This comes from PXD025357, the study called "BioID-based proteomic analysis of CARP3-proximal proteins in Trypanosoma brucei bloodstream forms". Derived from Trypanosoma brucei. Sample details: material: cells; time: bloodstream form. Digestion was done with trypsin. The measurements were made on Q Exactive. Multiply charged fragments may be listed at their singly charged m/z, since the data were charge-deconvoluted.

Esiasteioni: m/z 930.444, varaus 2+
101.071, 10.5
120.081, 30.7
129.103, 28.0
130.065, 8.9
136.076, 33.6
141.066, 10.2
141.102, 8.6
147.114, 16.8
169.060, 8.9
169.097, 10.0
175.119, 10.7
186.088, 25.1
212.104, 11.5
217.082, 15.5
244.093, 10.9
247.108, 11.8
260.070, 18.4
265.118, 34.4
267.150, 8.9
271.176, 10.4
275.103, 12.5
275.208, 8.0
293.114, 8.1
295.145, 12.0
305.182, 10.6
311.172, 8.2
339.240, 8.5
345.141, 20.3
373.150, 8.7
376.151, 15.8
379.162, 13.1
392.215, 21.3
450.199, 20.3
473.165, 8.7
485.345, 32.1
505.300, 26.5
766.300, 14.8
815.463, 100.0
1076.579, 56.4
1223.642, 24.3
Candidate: EYTDQFFNPNVLSSAK (99%)
Elemental formula: C84H122N20O28
Monoisotopic mass: 1858.8737 Da
Intensity explained: 70%
Observed mass: 1858.873 Da
Order not shown by the fragments: E1-Y2, T3-Q5, F7-N8, P9-V11, S14-A15
Matched peaks: imm Q at 101.07; imm F at 120.08; y1-H2O at 129.10; imm Y at 136.08; y1 at 147.11; internal NP at 212.10; internal TD at 217.08; internal DQ at 244.09; a2 at 265.12; internal FF-CO at 267.15; b2-H2O at 275.10; b2 at 293.11; internal FF at 295.15; y3 at 305.18; internal PNV at 311.17; internal TDQ at 345.14; b3-H2O at 376.15; y4 at 392.22; y5 at 505.30; b6-H2O at 766.30; y8 at 815.46; y10 at 1076.58; y11 at 1223.64